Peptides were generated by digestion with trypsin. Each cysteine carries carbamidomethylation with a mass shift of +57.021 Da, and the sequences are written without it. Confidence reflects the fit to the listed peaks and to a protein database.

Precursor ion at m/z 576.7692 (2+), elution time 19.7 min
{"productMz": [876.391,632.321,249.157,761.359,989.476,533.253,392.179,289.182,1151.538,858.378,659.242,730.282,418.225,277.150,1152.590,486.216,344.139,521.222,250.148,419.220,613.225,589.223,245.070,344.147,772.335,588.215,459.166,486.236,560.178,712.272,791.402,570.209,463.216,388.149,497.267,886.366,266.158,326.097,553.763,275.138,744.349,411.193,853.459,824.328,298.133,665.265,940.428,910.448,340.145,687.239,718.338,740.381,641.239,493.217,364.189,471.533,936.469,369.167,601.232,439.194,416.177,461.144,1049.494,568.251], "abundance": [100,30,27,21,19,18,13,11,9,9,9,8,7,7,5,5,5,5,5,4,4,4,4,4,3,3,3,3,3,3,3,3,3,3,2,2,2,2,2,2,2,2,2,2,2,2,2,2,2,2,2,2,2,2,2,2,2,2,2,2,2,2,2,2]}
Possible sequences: {"YLDEVDEAAK": "near certain"}
Mods: none
Formula: C50H77N11O20
Matched intensity: 66%
Order not fixed by the main ion series: A8-K10
Marked peaks: y3 +AAK at 289.182, y4 +E at 418.225, y5 +D at 533.253, y6 +V at 632.321, y7 +E at 761.359, y8 +D at 876.391, y9 +L at 989.476, b2 +YL at 277.150, b3 +D at 392.179, b4 +E at 521.222, y7-NH3 at 744.349, y8-H2O at 858.378, y9-H2O++ at 486.236, a2 at 249.157, a3 at 364.189, precursor-NH3++ at 568.251, int(DEVD) at 459.166